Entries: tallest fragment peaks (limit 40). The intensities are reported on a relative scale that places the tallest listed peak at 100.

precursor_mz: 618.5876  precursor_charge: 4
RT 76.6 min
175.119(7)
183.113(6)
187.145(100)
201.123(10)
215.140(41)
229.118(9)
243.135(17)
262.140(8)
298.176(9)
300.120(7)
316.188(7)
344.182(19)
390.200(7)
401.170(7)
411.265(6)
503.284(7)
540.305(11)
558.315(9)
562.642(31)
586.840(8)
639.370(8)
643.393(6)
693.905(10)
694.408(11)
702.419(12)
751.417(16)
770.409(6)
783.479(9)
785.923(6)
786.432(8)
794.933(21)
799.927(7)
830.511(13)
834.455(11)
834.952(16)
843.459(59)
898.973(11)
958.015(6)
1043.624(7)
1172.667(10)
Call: TITLEVEPSDTIENVKAKIQDK
Match confidence: 99%
Could also be: none in contention
Molecular formula: C107H183N27O39
Precursor mass error: +1.9 ppm
Cleavages seen: 14 of 21
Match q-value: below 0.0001
Residues whose order the peaks leave open: T1-I2, L4-E5, V6-E7, T11-I12, N14-V15, A17-K18, D21-K22
Fragment assignments: y(2) at 262.14, y(3) at 390.20, y(4) at 503.28, y(6) at 702.42, y(7) at 830.51, y(9) at 1043.62, y(10) at 1172.67, y(10)++ at 586.84, y(12)++ at 693.91, y(13)++ at 751.42, y(14)++ at 794.93, y(15)++ at 843.46, y(15)+++ at 562.64, b(2) at 215.14, b(3) at 316.19, b(5) at 558.32, b(7) at 786.43, y(14)-H2O++ at 785.92, y(15)-H2O++ at 834.46, y(15)-NH3++ at 834.95, y(16)-H2O++ at 898.97, b(3)-H2O at 298.18, b(4)-H2O at 411.27, b(5)-H2O at 540.31, b(6)-H2O at 639.37, a(2) at 187.15, int EV-CO at 201.12, int EV at 229.12, int LE at 243.14, int PSD at 300.12, int TLE at 344.18, int PSDT at 401.17, y(12)++ iso1 at 694.41

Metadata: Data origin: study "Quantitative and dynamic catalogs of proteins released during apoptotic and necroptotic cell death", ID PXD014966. The biological source of the sample is Homo sapiens. Conditions of this sample: time: 7 h; method: label-free. Proteolysis was carried out with trypsin. Peptide fragmentation: HCD.